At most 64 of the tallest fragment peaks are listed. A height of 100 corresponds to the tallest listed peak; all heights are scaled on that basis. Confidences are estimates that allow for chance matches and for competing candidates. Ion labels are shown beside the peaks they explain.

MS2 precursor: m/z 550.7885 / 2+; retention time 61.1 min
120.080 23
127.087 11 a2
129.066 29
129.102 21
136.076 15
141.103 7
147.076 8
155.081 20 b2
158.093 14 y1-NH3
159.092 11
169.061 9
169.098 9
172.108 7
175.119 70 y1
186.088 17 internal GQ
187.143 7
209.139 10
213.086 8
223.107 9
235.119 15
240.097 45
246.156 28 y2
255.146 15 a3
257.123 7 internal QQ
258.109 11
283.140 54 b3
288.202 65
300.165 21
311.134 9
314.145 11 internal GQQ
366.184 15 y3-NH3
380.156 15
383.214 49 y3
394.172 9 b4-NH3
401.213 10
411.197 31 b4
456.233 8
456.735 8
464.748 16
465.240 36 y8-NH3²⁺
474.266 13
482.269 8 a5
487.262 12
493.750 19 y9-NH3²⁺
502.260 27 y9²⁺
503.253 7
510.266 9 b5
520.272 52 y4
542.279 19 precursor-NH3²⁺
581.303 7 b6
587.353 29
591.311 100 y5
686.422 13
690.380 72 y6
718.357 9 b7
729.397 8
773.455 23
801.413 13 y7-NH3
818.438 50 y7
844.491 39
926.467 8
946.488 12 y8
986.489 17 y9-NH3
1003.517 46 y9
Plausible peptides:
- PGQQVAHHAR, probability 99%
PTMs: none; Cleavages seen: 9 of 9; Protein match: Formate-dependent phosphoribosylglycinamide formyltransferase (purT, Q1LMC7); Position in protein: 48-57; Organism: Cupriavidus metallidurans; Precursor neutral mass: 1099.562 Da; Residues the ladder does not order: none

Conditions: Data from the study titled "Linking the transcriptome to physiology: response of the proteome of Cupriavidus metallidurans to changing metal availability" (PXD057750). The origin of the sample is Cupriavidus metallidurans CH34. Conditions of this sample: medium: Tris-buffered mineral salt medium with sodium gluconate. Digested with trypsin. MS2 spectra: HCD, acquired on Orbitrap Exploris 480.